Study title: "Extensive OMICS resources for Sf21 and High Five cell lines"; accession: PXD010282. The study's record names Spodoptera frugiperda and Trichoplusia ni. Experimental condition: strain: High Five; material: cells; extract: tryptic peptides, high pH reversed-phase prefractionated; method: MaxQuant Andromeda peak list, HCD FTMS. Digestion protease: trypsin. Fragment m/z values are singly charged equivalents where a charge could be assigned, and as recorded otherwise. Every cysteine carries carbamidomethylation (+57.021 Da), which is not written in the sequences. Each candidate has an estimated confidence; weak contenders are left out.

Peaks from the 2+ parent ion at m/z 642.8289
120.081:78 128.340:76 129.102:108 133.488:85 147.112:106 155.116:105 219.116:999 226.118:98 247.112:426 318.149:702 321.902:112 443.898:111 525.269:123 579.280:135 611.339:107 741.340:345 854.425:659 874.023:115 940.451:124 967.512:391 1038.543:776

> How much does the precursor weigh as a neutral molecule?
Evaluating 2 × (m/z − 1.00728) gives 1283.643 Da.

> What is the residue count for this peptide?
Residues: 12.

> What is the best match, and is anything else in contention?
M(+15.99)VAILSESYAGK 99%

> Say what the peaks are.
y(1)	147.112
y(5)	525.269
y(7)	741.340
y(8)	854.425
y(9)	967.512
y(10)	1038.543
b(2)	247.112
b(3)	318.149
y(1)-H2O	129.102
a(2)	219.116

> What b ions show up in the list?
b2 and b3.

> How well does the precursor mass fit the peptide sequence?
+0.1 ppm, based on a calculated m/z of 642.8288.